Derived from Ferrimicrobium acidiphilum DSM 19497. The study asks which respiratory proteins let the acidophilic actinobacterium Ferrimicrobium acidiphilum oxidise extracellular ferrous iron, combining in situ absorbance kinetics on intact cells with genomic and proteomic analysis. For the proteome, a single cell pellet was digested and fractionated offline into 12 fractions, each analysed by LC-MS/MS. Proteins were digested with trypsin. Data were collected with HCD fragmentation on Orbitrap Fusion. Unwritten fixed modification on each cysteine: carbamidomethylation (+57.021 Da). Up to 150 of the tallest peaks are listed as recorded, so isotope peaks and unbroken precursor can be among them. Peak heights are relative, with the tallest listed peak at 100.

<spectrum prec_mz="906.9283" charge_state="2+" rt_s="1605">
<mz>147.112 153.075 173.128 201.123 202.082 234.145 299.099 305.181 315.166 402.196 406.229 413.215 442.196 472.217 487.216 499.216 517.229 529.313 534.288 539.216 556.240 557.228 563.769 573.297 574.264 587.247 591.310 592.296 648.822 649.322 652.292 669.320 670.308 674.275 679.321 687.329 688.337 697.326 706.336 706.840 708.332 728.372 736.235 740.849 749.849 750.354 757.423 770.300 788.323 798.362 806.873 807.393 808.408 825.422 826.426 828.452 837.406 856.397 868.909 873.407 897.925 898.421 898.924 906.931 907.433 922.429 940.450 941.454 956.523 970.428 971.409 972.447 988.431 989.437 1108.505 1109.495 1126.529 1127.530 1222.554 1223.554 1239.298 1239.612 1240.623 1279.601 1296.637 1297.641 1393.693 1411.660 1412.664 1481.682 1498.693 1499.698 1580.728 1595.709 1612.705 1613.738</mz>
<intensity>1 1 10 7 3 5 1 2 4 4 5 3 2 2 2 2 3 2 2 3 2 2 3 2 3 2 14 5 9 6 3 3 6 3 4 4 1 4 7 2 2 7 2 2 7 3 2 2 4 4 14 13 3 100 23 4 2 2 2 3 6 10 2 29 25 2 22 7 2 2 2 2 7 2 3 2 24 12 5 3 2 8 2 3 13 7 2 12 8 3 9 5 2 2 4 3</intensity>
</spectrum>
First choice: SLNSN(+0.98)GLWDPHGQTASK, probability 0.99
Modified residues: deamidation on N5
Elemental formula: C77H117N23O28
Monoisotopic mass: 1811.8438 Da
Cleavages seen: 15 of 16
Organism: Ferrimicrobium acidiphilum
Precursor neutral mass: 1811.842 Da
Annotation: {"147.112": "y1+", "234.145": "y2+", "305.181": "y3+", "406.229": "y4+", "534.288": "y5+", "591.310": "y6+", "728.372": "y7+", "825.422": "y8+", "413.215": "y8++", "940.450": "y9+", "1126.529": "y10+", "563.769": "y10++", "1239.612": "y11+", "1296.637": "y12+", "648.822": "y12++", "1411.660": "y13+", "706.336": "y13++", "1498.693": "y14+", "749.849": "y14++", "806.873": "y15++", "201.123": "b2+", "315.166": "b3+", "402.196": "b4+", "517.229": "b5+", "687.329": "b7+", "873.407": "b8+", "988.431": "b9+", "1222.554": "b11+", "573.297": "y6-H2O+", "922.429": "y9-H2O+", "1108.505": "y10-H2O+", "1279.601": "y12-NH3+", "697.326": "y13-H2O++", "1481.682": "y14-NH3+", "740.849": "y14-H2O++", "1595.709": "y15-NH3+", "798.362": "y15-NH3++", "499.216": "b5-H2O+", "556.240": "b6-H2O+", "557.228": "b6-NH3+", "669.320": "b7-H2O+", "670.308": "b7-NH3+", "970.428": "b9-H2O+", "971.409": "b9-NH3+", "173.128": "a2+", "897.925": "precursor-H2O++", "898.421": "precursor-NH3++", "906.931": "precursor++", "202.082": "int(NS)", "472.217": "int(N(+0.98)GLW)", "649.322": "y12++ isotope", "688.337": "b7+ isotope", "706.840": "y13++ isotope", "750.354": "y14++ isotope", "826.426": "y8+ isotope", "898.924": "precursor-NH3++ isotope", "907.433": "precursor++ isotope", "941.454": "y9+ isotope", "989.437": "b9+ isotope", "1127.530": "y10+ isotope", "1223.554": "b11+ isotope", "1240.623": "y11+ isotope", "1297.641": "y12+ isotope", "1412.664": "y13+ isotope", "1499.698": "y14+ isotope"}